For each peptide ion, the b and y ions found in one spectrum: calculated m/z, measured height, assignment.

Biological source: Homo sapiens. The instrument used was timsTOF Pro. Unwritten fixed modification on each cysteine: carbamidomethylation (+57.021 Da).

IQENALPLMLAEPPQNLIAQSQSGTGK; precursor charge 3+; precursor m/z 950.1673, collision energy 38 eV
[763.402,100%](y15^2+) [602.320,82%](y12^2+)
[863.422,54%](y9) [556.273,50%](b5)
[664.326,50%](y7) [1090.573,49%](y21^2+)
[863.442,48%](y17^2+) [485.235,47%](b4)
[766.409,44%](b7) [1525.797,44%](y15)
[919.984,43%](y18^2+) [879.493,40%](b8)
[1123.618,40%](b10) [1194.655,40%](b11)
[827.923,39%](y16^2+) [976.506,32%](y10)
[1010.534,31%](b9) [1323.698,31%](b12)
[669.357,16%](b6) [792.385,11%](y8)

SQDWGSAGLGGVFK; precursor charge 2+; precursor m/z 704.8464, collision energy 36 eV
[620.377,100%](y6) [294.181,98%](y2)
[892.489,98%](y10) [331.125,92%](b3)
[450.271,88%](y4) [507.293,85%](y5)
[748.435,67%](y8) [1078.568,45%](y11)
[835.467,44%](y9) [1193.595,40%](y12)
[732.295,32%](b7) [677.398,10%](y7)

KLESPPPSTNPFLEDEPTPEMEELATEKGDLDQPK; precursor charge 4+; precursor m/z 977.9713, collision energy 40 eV
[769.398,100%](b14^2+) [965.459,87%](y17^2+)
[891.433,83%](b16^2+) [469.253,81%](b9^2+)
[1064.509,81%](y19^2+) [648.335,80%](b12^2+)
[458.261,68%](b4) [1186.544,67%](y21^2+)
[1251.065,64%](y22^2+) [1295.663,47%](b12)
[1051.542,9%](b10) [358.185,8%](y6^2+)
[1652.817,8%](b15)

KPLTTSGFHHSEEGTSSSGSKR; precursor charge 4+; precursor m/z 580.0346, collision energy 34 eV
[597.307,100%](b11^2+) [447.267,72%](y4)
[390.246,68%](y3) [1046.488,68%](y20^2+)
[621.331,64%](y6) [866.433,60%](y9)
[708.363,54%](y7) [989.946,44%](y19^2+)
[1124.518,18%](y11) [809.411,15%](y8)

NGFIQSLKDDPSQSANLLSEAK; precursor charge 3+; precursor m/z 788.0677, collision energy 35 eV
[444.751,100%](b8^2+) [965.989,99%](y18^2+)
[502.264,98%](b9^2+) [888.494,81%](b8)
[319.140,77%](b3) [759.365,76%](b14^2+)
[858.444,73%](y16^2+) [801.902,58%](y15^2+)
[1124.576,57%](y21^2+) [901.960,54%](y17^2+)
[432.224,53%](b4) [560.283,50%](b5)
[760.399,35%](b7) [1022.531,7%](y19^2+)

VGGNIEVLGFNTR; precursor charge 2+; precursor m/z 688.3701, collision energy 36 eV
[594.299,100%](y5) [707.383,71%](y6)
[806.452,55%](y7) [935.495,32%](y8)
[669.357,28%](b7) [537.278,26%](y4)
[570.288,23%](b6) [390.210,21%](y3)
[1048.579,9%](y9) [1219.643,8%](y11)

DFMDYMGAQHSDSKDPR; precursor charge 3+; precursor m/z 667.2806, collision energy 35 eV
[272.172,100%](y2) [570.773,95%](y10^2+)
[869.370,95%](y15^2+) [509.170,90%](b4)
[664.804,87%](y12^2+) [803.849,82%](y14^2+)
[599.284,81%](y11^2+) [1069.502,72%](y9)
[746.336,59%](y13^2+) [1197.561,55%](y11)
[717.353,45%](y6) [941.444,35%](y8)
[602.326,8%](y5)

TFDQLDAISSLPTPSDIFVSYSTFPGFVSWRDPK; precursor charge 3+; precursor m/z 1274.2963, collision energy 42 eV
[1315.650,100%](y23^2+) [492.209,96%](b4)
[605.293,96%](b5) [720.320,96%](b6)
[991.473,88%](b9) [1191.589,59%](b11)
[887.433,56%](y15^2+) [791.357,50%](b7)
[594.812,24%](y10^2+) [1078.505,15%](b10)
[904.441,11%](b8)

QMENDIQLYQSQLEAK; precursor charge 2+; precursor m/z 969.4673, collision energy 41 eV
[218.150,100%](y2) [1350.599,76%](b11)
[503.192,65%](b4) [803.426,63%](y7)
[972.445,56%](b8) [618.219,51%](b5)
[966.489,44%](y8) [675.367,41%](y6)
[588.335,29%](y5) [1207.632,20%](y10)
[347.193,15%](y3) [731.303,15%](b6)